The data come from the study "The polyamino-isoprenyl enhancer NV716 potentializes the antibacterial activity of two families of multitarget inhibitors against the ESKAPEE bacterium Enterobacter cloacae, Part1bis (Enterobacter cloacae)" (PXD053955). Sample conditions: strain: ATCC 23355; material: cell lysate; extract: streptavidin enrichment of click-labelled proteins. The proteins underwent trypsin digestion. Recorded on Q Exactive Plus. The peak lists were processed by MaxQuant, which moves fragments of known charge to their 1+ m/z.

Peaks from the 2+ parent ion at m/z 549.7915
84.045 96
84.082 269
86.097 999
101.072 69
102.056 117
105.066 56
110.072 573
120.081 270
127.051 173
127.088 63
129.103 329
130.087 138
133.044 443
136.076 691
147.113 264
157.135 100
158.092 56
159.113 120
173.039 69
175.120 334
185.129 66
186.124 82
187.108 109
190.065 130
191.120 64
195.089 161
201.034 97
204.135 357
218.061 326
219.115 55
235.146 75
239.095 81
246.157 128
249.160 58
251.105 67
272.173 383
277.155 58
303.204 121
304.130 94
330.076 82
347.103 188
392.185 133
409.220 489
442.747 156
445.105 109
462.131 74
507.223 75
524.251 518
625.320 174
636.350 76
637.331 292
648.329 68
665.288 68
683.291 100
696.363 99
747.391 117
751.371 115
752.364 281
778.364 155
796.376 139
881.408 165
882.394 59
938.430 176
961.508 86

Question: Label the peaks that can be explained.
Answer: 84.082 (K-NH3 immonium); 86.097 (L/I immonium); 110.072 (H immonium); 129.103 (y1-H2O); 130.087 (y1-NH3); 133.044 (C(cam) immonium); 147.113 (y1); 186.124 (y2-H2O); 187.108 (y2-NH3); 195.089 (b2); 204.135 (y2); 303.204 (y3); 665.288 (b7-H2O); 683.291 (b7); 778.364 (b8-H2O); 796.376 (b8); 961.508 (y10)

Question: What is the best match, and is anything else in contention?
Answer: HGC[Carbamidomethyl]ALGSIVGK - confident